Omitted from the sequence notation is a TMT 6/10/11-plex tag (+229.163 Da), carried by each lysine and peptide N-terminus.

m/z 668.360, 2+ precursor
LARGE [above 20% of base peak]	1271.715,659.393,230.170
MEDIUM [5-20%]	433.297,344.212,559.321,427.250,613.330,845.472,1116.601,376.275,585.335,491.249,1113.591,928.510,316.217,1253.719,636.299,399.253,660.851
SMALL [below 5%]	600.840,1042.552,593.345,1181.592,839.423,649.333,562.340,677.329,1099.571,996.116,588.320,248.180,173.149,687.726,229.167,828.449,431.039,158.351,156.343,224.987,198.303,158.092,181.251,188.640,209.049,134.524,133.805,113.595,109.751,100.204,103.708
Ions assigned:
ion	m/z
y1	376.275
y2	433.297
y3	562.340
y4	659.393
y5	845.472
b1	344.212
b2	491.249
b3	677.329
y5-NH3	828.449
y6-CH4SO	928.510
b2-CH4SO	427.250
b3-CH4SO	613.330
b5-CH4SO	839.423
a1	316.217
a3	649.333
cleaved tag	230.170
Top candidate: NM(+15.99)WPEGK (prob. 99%)
Modified residues: oxidation on M2 | Chemical formula: C54[13C]8H96N12[15N]2O16S | Bonds covered: 6 of 6 | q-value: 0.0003 | Taxon: Canis lupus | Neutral mass: 1334.705 Da

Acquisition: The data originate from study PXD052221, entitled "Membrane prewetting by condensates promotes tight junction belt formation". Taxon: Canis lupus familiaris. APEX2 biotin-phenol labelling, SP3 digestion with trypsin, TMT10plex labelling, high-pH fractionation into 6 fractions, nanoLC on Orbitrap Fusion Lumos, data-dependent acquisition. Conditions of this sample: strain: MDCK-II. The proteins were cleaved with trypsin. The instrument used was Orbitrap Fusion Lumos.